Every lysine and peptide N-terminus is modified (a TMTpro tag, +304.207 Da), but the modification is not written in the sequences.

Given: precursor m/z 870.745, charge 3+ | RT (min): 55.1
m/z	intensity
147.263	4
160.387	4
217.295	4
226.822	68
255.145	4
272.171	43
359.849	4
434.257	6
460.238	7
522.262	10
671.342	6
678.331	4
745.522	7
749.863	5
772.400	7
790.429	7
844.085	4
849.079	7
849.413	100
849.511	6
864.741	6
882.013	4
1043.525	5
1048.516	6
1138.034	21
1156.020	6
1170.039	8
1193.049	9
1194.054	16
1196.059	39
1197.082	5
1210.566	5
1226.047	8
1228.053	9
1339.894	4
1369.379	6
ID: ENELEEAVM(ox)SDRDTGAAAEPR
Assignment confidence: 0.90
Alternatives: none
Mods: oxidation on M9
Theoretical neutral mass: 2609.2200 Da
Cleavages seen: 7 of 20
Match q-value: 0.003
Measured neutral mass: 2609.213 Da
Residues whose order the peaks leave open: N2-L4, A7-D11, R12-D13, G15-E19, P20-R21
Matched peaks: 255.145 y2-NH3, 272.171 y2, 434.257 b1, 522.262 y10++, 671.342 y7, 772.400 y8, 790.429 b4, 849.413 precursor-CH4SO+++, 864.741 precursor-H2O+++, 1043.525 y10, 1048.516 b6, 1170.039 b19++

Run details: The proteins were cleaved with trypsin. The peptides were measured on Orbitrap Fusion Lumos.